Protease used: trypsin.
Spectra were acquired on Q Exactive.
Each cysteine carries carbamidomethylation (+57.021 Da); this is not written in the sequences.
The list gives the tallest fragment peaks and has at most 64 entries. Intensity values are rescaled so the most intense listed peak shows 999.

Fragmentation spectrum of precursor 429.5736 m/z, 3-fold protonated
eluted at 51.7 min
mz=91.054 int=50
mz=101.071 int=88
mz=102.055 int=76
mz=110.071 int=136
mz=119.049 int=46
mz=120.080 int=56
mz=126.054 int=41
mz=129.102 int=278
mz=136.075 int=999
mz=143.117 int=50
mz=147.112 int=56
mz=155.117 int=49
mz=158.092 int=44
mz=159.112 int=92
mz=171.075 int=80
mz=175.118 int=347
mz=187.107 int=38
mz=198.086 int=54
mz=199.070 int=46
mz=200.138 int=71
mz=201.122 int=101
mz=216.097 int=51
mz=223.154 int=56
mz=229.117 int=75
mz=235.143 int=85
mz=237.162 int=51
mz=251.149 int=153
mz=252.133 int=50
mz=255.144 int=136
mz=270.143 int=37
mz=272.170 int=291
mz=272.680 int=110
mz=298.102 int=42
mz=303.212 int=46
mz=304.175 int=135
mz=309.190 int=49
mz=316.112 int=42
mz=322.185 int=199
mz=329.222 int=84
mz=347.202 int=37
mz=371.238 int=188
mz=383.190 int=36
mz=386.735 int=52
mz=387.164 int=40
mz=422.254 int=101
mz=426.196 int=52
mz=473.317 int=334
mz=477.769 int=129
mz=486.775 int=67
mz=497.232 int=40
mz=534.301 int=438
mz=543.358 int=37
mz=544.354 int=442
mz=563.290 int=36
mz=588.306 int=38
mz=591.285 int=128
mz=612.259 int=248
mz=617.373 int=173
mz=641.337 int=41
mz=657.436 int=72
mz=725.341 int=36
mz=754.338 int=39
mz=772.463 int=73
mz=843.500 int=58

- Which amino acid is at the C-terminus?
  The residue is arginine (R).

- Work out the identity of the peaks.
  y1 (175.118), y2 (303.212), y4 (473.317), y4^2+ (237.162), y5 (544.354), y5^2+ (272.680), y6 (657.436), y6^2+ (329.222), y7 (772.463), y7^2+ (386.735), y8 (843.500), y8^2+ (422.254), y9^2+ (486.775), b2 (216.097), y1-17 (158.092), y3-17^2+ (200.138), y9-18^2+ (477.769), b2-18 (198.086), b2-17 (199.070), b4-18 (426.196), b5-18 (497.232), b6-18 (612.259), b7-18 (725.341), a1 (101.071), int. EAD-18 (298.102), int. EAD (316.112), immonium E (102.055)

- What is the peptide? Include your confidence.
  QSVEADIAGLKR (0.99)
Probably co-isolated: HLAPDGYYVPR, charge 3, m/z 429.89; its peaks: b2 (251.149), y2 (272.170), b3 (322.185), y3 (371.238), y4 (534.301), b6 (591.285)